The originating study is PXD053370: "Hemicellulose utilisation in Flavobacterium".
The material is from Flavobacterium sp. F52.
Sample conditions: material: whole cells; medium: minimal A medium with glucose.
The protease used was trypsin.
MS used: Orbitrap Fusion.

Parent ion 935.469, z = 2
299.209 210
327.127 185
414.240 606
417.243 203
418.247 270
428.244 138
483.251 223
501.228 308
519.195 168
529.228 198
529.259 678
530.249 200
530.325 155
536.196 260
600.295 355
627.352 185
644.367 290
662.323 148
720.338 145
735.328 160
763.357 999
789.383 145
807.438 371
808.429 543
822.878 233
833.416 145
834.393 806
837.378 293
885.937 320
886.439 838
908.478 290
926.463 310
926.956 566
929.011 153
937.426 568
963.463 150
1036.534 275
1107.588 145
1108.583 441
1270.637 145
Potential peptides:
1. VKADDAYAQTYNIIER | moderate
2. VKADDAYAQTYNILER | very low
I/L variants: identical fragment masses.
Annotated peaks (best match): 299.209 is b3; 417.243 is y3; 529.259 is b5; 530.325 is y4; 600.295 is b6; 644.367 is y5; 720.338 is y12-NH3^2; 763.357 is b7; 807.438 is y6; 834.393 is b8; 885.937 is y15^2; 908.478 is y7; 926.463 is precursor-H2O^2; 926.956 is precursor-NH3^2; 1036.534 is y8; 1270.637 is y10